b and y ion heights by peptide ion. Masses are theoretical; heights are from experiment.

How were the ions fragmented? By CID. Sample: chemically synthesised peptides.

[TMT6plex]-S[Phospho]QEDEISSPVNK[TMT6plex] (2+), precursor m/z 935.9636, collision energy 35
376.28 [220] = y1
397.17 [120] = b1
490.32 [240] = y2
589.39 [40] = y3
654.27 [140] = b3
673.85 [20] = y10++
686.44 [999] = y4
769.30 [599] = b4
773.47 [470] = y5
860.50 [849] = y6
898.34 [360] = b5
973.59 [390] = y7
1011.42 [450] = b6
1098.46 [50] = b7
1102.63 [839] = y8
1185.49 [50] = b8
1217.66 [250] = y9
1346.70 [90] = y10
1381.61 [100] = b10
1474.76 [140] = y11
1495.65 [100] = b11

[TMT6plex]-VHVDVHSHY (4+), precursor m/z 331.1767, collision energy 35
182.08 [210] = y1
214.77 [20] = y5+++
233.65 [220] = b2++
272.12 [140] = y4++
283.19 [50] = b3++
286.14 [50] = y7+++
306.18 [130] = b6+++
321.65 [999] = y5++
340.70 [969] = b4++
379.17 [60] = y6++
380.88 [280] = b8+++
390.23 [50] = b5++
406.17 [140] = y3
428.70 [260] = y7++
458.76 [80] = b6++
466.30 [190] = b2
502.28 [90] = b7++
543.23 [30] = y4
680.39 [20] = b4

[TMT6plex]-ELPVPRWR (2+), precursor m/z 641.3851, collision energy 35
359.21 [999] = b1
361.20 [160] = y2
405.74 [40] = y6++
461.29 [210] = b6++
462.28 [759] = y7++
472.30 [799] = b2
517.30 [30] = y3
554.33 [190] = b7++
569.35 [110] = b3
614.35 [500] = y4
668.42 [400] = b4
713.42 [30] = y5
765.47 [10] = b5
810.47 [679] = y6
921.57 [170] = b6
923.56 [649] = y7
1107.65 [190] = b7

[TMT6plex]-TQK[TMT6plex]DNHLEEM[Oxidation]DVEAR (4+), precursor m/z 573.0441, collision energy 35
175.12 [16] = y1
246.16 [94] = y2
368.67 [16] = y6++
375.20 [109] = y3
394.89 [453] = b6+++
408.77 [16] = b3++
432.59 [125] = b7+++
433.19 [140] = y7++
466.28 [999] = b4++
474.27 [172] = y4
475.60 [609] = b8+++
518.62 [187] = b9+++
523.31 [312] = b5++
554.25 [94] = y9++
589.29 [140] = y5
591.84 [827] = b6++
605.97 [359] = b11+++
622.78 [31] = y10++
638.99 [94] = b12+++
648.38 [203] = b7++
679.80 [281] = y11++
682.01 [187] = b13+++
705.69 [47] = b14+++
712.90 [140] = b8++
736.33 [109] = y6
737.32 [47] = y12++
777.42 [62] = b9++
865.37 [140] = y7
931.56 [47] = b4
994.41 [172] = y8
1107.50 [31] = y9

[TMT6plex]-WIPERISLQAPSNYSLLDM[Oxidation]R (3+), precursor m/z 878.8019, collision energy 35
322.15 [90] = y2
416.25 [40] = b1
456.27 [10] = b5++
529.33 [80] = b2
606.29 [10] = y10++
612.87 [10] = b8++
663.35 [10] = y5
676.90 [50] = b9++
712.42 [130] = b10++
750.38 [10] = y6
755.43 [40] = b4
804.46 [20] = b12++
861.48 [30] = b13++
862.44 [20] = y15++
940.49 [30] = y16++
943.01 [50] = b14++
986.53 [40] = b15++
1043.07 [20] = b16++
1053.54 [70] = y18++
1099.61 [50] = b17++
1110.08 [30] = y19++
1157.13 [999] = b18++
1211.57 [40] = y10
1224.73 [10] = b8
1230.64 [20] = b19++
1352.79 [20] = b9
1423.83 [40] = b10

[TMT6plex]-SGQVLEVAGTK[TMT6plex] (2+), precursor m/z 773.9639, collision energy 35
317.20 [100] = b1
374.22 [80] = b2
376.28 [290] = y1
477.32 [160] = y2
502.28 [589] = b3
534.34 [779] = y3
587.36 [30] = y9++
601.35 [649] = b4
605.38 [949] = y4
704.45 [779] = y5
714.43 [539] = b5
833.49 [509] = y6
843.48 [999] = b6
942.55 [759] = b7
946.58 [759] = y7
1013.58 [569] = b8
1045.65 [300] = y8
1070.60 [150] = b9
1171.65 [140] = b10
1173.70 [60] = y9
1230.73 [170] = y10

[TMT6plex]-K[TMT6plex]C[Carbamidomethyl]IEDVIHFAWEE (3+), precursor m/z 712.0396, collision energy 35
430.78 [20] = b3++
463.18 [102] = y3
495.30 [41] = b4++
534.22 [653] = y4
552.81 [326] = b5++
587.43 [20] = b1
602.34 [387] = b6++
637.79 [41] = y10++
658.89 [836] = b7++
681.29 [122] = y5
694.33 [41] = y11++
727.42 [755] = b8++
800.95 [551] = b9++
818.35 [61] = y6
836.47 [999] = b10++
929.51 [102] = b11++
931.43 [41] = y7
989.59 [41] = b4
994.03 [41] = b12++
1030.50 [61] = y8
1104.61 [41] = b5
1316.76 [61] = b7

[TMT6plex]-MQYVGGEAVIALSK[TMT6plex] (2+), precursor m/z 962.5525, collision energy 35
361.21 [160] = b1
376.28 [200] = y1
463.31 [400] = y2
489.27 [480] = b2
576.39 [290] = y3
647.43 [639] = y4
652.33 [599] = b3
751.40 [719] = b4
760.51 [490] = y5
808.42 [200] = b5
859.58 [200] = y6
865.44 [140] = b6
930.62 [839] = y7
994.49 [400] = b7
1059.66 [80] = y8
1065.52 [420] = b8
1116.68 [230] = y9
1164.59 [659] = b9
1173.70 [999] = y10
1272.77 [380] = y11
1277.68 [350] = b10
1348.71 [340] = b11
1435.84 [260] = y12
1461.80 [230] = b12
1548.83 [120] = b13
1563.89 [150] = y13

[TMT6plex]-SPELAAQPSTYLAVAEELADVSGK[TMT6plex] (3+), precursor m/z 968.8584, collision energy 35
310.20 [10] = y4++
317.20 [40] = b1
367.72 [10] = y5++
376.28 [320] = y1
403.23 [10] = y6++
414.26 [20] = b2
433.30 [609] = y2
459.78 [10] = y7++
520.33 [619] = y3
524.30 [20] = y8++
543.30 [50] = b3
588.82 [20] = y9++
619.40 [180] = y4
624.34 [20] = y10++
656.38 [100] = b4
709.39 [30] = y12++
727.42 [80] = b5
734.42 [420] = y5
765.93 [30] = y13++
798.46 [190] = b6
805.46 [240] = y6
847.46 [50] = y14++
897.99 [160] = y15++
918.55 [190] = y7
926.51 [999] = b7
941.50 [340] = y16++
990.03 [10] = y17++
1023.57 [20] = b8
1047.59 [90] = y8
1054.06 [40] = y18++
1089.58 [50] = y19++
1110.60 [40] = b9
1125.10 [20] = y20++
1176.63 [80] = y9
1181.64 [60] = y21++
1211.65 [70] = b10
1246.16 [60] = y22++
1247.67 [70] = y10
1294.69 [40] = y23++
1346.74 [30] = y11
1374.71 [330] = b11
1417.77 [10] = y12
1487.79 [40] = b12
1530.86 [10] = y13
1558.83 [40] = b13
1657.90 [100] = b14
1728.94 [30] = b15

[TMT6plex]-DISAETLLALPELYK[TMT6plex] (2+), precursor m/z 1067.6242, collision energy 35
345.20 [40] = b1
376.28 [60] = y1
458.28 [40] = b2
539.34 [90] = y2
545.31 [50] = b3
588.37 [10] = y8++
616.35 [50] = b4
652.42 [120] = y3
745.39 [150] = b5
781.47 [20] = y4
846.44 [190] = b6
878.52 [999] = y5
959.52 [290] = b7
991.60 [340] = y6
1072.61 [210] = b8
1143.65 [589] = b9
1175.72 [220] = y8
1256.73 [330] = b10
1288.81 [80] = y9
1389.86 [100] = y10
1482.83 [10] = b12
1518.90 [40] = y11
1589.94 [20] = y12
1676.97 [50] = y13
1758.97 [10] = b14
1790.05 [20] = y14

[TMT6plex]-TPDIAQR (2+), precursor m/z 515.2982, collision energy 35
175.12 [70] = y1
303.18 [70] = y2
331.22 [170] = b1
374.21 [20] = y3
487.30 [999] = y4
543.30 [879] = b3
602.33 [10] = y5
656.38 [130] = b4
699.38 [330] = y6
727.42 [130] = b5
855.48 [110] = b6

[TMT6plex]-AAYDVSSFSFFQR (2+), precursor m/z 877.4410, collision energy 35
301.21 [110] = b1
372.24 [160] = b2
416.21 [20] = y6++
450.25 [20] = y3
535.31 [130] = b3
552.78 [30] = y9++
597.31 [40] = y4
650.33 [999] = b4
684.35 [70] = y5
749.40 [180] = b5
831.41 [70] = y6
836.44 [140] = b6
918.45 [90] = y7
923.47 [70] = b7
1005.48 [250] = y8
1070.54 [60] = b8
1104.55 [859] = y9
1157.57 [80] = b9
1219.57 [190] = y10
1304.64 [40] = b10
1382.64 [180] = y11
1451.70 [60] = b11
1453.67 [190] = y12
1579.76 [80] = b12

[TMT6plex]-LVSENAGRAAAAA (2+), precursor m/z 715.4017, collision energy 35
343.25 [480] = b1
442.32 [430] = b2
529.35 [569] = b3
530.30 [40] = y6
544.28 [10] = y12++
564.32 [130] = b9++
587.33 [110] = y7
599.84 [440] = b10++
635.36 [889] = b11++
658.40 [450] = b4
670.88 [999] = b12++
772.44 [709] = b5
843.48 [210] = b6
900.50 [140] = b7
901.45 [180] = y10
988.48 [939] = y11
1056.60 [20] = b8
1087.55 [969] = y12
1127.64 [20] = b9
1198.67 [30] = b10
1269.71 [20] = b11

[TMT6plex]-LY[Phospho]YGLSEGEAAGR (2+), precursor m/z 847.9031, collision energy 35
303.18 [80] = y3
343.25 [260] = b1
345.16 [20] = y7++
374.21 [500] = y4
473.73 [20] = y10++
503.26 [80] = y5
555.26 [70] = y11++
560.28 [999] = y6
586.28 [380] = b2
676.78 [60] = y12++
689.32 [250] = y7
749.35 [250] = b3
776.35 [549] = y8
806.37 [330] = b4
889.44 [200] = y9
919.45 [679] = b5
946.46 [380] = y10
1006.48 [40] = b6
1109.52 [400] = y11
1135.53 [350] = b7
1192.55 [110] = b8
1321.59 [430] = b9
1352.55 [250] = y12
1392.63 [160] = b10
1463.67 [120] = b11
1520.69 [150] = b12